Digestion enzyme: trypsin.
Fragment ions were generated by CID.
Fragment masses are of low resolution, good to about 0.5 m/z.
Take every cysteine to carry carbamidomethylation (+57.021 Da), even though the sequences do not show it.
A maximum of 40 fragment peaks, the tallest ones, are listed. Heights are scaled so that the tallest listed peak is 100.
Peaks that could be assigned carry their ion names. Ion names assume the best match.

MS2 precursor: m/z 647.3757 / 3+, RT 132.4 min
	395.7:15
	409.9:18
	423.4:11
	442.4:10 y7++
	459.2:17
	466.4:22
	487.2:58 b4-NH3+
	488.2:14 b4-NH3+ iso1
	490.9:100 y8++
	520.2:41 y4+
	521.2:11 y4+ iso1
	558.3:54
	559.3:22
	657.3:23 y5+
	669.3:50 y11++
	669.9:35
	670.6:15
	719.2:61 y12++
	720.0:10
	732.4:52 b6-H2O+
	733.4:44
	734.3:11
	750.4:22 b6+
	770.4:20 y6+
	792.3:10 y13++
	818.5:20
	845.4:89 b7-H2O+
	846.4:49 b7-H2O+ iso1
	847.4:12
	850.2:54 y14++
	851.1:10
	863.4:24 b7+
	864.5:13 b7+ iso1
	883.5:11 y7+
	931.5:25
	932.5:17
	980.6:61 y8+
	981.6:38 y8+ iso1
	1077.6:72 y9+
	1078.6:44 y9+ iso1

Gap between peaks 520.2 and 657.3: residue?
The peaks are 137.1 apart, matching histidine (H) with residue mass 137.1.

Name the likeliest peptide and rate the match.
1. QIDFVFIPPLLHPYLK, almost certain